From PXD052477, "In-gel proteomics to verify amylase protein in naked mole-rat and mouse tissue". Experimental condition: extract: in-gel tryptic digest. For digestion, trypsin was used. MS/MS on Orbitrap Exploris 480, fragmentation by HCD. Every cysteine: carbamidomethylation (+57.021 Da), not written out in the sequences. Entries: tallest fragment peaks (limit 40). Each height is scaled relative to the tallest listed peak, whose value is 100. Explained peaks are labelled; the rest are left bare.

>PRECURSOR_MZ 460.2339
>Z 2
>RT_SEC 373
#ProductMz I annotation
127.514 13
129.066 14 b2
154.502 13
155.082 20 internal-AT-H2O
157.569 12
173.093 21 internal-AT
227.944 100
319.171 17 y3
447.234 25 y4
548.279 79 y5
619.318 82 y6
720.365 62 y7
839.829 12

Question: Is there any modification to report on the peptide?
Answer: No, nothing to report.

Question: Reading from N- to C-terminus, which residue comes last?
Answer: R, that is, arginine.

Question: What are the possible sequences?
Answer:
- AGATATQGSR [99%]